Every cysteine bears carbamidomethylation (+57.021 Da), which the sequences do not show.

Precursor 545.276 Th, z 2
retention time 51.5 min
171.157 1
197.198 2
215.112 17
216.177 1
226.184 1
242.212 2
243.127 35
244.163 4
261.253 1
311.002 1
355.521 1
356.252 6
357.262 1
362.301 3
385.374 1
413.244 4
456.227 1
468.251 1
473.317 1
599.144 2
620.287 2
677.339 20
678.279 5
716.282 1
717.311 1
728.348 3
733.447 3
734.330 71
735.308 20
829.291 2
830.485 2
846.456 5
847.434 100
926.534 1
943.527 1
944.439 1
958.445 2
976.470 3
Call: LEIGGEETNK (confident)
PTMs: none
Formula: C45H76N12O19
Theoretical neutral mass: 1088.5350 Da
Matched intensity: 67%
Bonds covered: 6 of 9
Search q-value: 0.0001
Ions assigned: 243.127: b2 | 413.244: b4 | 620.287: y5 | 717.311: y7-NH3 | 728.348: b7 | 734.330: y7 | 847.434: y8 | 958.445: y9-H2O | 976.470: y9

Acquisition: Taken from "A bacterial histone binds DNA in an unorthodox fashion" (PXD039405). Sample conditions: organism: Bdellovibrio bacteriovorus; material: cells; extract: sucrose gradient top fraction (soluble cytosolic proteins); method: LTQ Orbitrap Velos, CID, 120 min stepped gradient. The digestion used trypsin. Spectra were acquired by CID fragmentation.